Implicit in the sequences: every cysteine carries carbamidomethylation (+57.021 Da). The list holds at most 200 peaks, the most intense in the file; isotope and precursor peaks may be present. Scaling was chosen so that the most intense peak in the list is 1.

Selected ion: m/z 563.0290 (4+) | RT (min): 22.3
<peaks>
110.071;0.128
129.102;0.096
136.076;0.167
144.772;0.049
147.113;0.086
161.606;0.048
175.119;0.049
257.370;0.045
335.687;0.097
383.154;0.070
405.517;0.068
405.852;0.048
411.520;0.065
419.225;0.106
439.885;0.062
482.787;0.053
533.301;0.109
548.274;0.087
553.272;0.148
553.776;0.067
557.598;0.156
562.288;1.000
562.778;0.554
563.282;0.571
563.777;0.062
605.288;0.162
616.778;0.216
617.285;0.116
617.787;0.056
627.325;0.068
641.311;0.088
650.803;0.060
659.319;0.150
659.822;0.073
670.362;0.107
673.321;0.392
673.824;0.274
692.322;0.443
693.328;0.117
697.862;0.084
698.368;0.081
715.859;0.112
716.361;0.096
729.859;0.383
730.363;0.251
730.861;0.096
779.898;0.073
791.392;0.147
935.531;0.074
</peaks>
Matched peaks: 147.11 y1, 419.23 y5, 548.27 y6, 605.29 y7, 692.32 y8, 791.39 y9, 616.78 b10++, 411.52 b10+++, 673.32 b11++, 729.86 b12++, 129.10 y1-H2O, 617.29 b10++ iso1, 617.79 b10++ iso2, 673.82 b11++ iso1, 693.33 y8 iso1, 730.36 b12++ iso1, 730.86 b12++ iso2
Possible identities:
- QM(+15.99)ARDERNQSIIVSGESGAGK [probable, 90%]
Calculated mass: 2248.0866 Da
Mass error: +0.1 ppm
Intensity explained: 40%
Bond coverage: 8 of 20

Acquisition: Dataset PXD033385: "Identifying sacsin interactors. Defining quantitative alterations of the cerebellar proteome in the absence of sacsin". Organisms in this study: Homo sapiens and Mus musculus. Protease: trypsin. The method of fragmentation was HCD.